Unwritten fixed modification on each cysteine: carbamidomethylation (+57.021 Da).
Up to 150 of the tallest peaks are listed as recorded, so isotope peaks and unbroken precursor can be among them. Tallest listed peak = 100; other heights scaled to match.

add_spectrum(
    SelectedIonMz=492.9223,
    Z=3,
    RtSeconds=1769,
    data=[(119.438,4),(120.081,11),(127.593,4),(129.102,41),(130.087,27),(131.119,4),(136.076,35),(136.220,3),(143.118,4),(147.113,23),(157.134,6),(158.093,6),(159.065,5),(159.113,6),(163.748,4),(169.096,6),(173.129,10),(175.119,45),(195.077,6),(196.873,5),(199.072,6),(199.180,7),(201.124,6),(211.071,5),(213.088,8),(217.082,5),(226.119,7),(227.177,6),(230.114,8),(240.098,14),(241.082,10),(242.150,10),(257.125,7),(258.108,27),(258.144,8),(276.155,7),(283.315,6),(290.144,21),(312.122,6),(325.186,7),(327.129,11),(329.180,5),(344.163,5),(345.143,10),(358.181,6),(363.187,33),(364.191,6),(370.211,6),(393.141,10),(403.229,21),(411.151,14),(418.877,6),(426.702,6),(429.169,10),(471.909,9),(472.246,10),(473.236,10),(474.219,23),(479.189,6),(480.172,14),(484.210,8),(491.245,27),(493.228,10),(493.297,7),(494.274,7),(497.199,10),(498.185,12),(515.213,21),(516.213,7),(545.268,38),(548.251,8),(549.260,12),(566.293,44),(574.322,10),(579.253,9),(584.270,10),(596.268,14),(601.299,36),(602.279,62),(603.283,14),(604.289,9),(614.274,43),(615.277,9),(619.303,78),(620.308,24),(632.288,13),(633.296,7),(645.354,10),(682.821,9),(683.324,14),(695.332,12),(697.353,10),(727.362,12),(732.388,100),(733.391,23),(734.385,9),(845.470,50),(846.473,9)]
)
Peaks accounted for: 147.113 y1 +K, 276.155 y2 +E, 363.187 y3 +S, 491.245 y4 +Q, 619.303 y5 +Q, 732.388 y6 +L, 845.470 y7 +L, 258.108 b2 +QE, 345.143 b3 +S, 632.288 b6 +TSV, 129.102 y1-H2O, 130.087 y1-NH3, 258.144 y2-H2O, 473.236 y4-H2O, 474.219 y4-NH3, 601.299 y5-H2O, 602.279 y5-NH3, 358.181 y6-NH3++, 240.098 b2-H2O, 241.082 b2-NH3, 327.129 b3-H2O, 515.213 b5-H2O, 614.274 b6-H2O, 727.362 b7-H2O, 230.114 a2, 604.289 a6, 199.072 ES-H2O internal, 199.180 LL-CO internal, 217.082 ES internal, 227.177 LL internal, 242.150 LQ internal, 257.125 QQ internal, 370.211 LQQ internal, 364.191 y3 M+1, 516.213 b5-H2O M+1, 603.283 y5-NH3 M+1, 615.277 b6-H2O M+1, 620.308 y5 M+1, 633.296 b6 M+1, 733.391 y6 M+1, 846.473 y7 M+1
Sequence: QESTSVLLQQSEK (confidence 99%)
PTMs: none
Chemical formula: C61H105N17O25
Calculated mass: 1475.7468 Da
Error: -1.1 ppm
Source protein: Desmoglein-2 (DSG2, Q14126)
Organism: Homo sapiens

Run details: The sample analysed here came from Homo sapiens. The digestion used trypsin. Fragmentation method: HCD.